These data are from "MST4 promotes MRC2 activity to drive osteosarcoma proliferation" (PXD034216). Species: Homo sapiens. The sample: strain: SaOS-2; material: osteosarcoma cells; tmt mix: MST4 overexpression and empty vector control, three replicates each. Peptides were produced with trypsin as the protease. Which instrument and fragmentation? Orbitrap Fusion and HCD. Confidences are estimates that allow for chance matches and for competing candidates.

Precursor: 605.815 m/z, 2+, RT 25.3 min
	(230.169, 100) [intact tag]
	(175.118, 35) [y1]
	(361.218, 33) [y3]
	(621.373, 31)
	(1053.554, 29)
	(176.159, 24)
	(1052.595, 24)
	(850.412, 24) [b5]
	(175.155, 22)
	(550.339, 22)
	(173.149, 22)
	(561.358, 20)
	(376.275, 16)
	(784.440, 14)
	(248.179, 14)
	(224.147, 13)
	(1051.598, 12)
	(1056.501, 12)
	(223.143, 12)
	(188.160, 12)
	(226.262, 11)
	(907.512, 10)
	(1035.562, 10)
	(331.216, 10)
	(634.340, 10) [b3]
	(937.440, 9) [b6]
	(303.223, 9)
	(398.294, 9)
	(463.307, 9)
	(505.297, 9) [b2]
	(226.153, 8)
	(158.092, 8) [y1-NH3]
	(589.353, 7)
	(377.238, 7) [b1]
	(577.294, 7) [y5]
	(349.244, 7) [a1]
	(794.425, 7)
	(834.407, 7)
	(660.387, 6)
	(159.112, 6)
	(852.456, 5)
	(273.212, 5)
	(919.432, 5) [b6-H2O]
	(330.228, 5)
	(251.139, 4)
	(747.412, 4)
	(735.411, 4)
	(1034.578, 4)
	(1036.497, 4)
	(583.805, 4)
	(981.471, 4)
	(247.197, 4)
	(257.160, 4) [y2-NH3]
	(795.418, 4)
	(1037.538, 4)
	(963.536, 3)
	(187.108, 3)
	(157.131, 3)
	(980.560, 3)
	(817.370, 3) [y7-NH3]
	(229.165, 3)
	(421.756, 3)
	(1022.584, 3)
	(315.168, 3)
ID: (tmt)-FQETDSVR
Confidence: 99%
Modified residues: a TMT 6/10/11-plex tag on the N-terminus
Elemental formula: C49[13C]4H84N13[15N]O18
Calculated monoisotopic mass: 1209.6193 Da
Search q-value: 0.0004
Precursor neutral mass: 1209.615 Da
Stretches of unproven order: T4-D5